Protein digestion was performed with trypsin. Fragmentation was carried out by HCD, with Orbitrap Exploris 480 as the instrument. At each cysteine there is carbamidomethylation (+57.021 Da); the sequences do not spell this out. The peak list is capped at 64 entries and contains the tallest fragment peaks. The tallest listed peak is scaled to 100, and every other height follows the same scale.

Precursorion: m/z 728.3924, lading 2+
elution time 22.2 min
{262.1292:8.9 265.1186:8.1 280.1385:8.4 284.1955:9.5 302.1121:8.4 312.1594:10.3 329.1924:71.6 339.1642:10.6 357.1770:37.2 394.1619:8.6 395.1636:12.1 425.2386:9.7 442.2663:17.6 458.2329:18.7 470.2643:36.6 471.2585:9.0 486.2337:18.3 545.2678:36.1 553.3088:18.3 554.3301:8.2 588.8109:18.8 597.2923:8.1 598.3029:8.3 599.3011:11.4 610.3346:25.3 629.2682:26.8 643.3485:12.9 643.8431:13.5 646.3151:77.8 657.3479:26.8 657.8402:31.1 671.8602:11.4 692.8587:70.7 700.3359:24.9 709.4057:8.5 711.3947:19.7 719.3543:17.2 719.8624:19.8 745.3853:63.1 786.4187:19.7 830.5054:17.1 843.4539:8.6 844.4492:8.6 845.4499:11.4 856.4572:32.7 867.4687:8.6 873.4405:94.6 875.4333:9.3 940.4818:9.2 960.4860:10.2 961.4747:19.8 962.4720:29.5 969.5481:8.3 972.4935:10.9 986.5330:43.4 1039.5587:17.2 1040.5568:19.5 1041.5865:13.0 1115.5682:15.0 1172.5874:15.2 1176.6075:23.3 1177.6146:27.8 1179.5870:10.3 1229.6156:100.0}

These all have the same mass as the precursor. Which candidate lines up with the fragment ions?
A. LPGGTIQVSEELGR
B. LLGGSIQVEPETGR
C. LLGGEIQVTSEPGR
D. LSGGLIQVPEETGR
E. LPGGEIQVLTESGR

Option C: LLGGEIQVTSEPGR.

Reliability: 99%
Marked peaks: 1229.6156 [y12+] | 873.4405 [y8+] | 646.3151 [y6+] | 329.1924 [y3+] | 745.3853 [y7+] | 986.5330 [y9+] | 357.1770 [int. LGGE] | 470.2643 [b5+] | 545.2678 [y5+] | 711.3947 [b7+] | 458.2329 [y4+] | 442.2663 [a5+] | 1172.5874 [y11+] | 1115.5682 [y10+] | 671.8602 [y13++] | 284.1955 [b3+]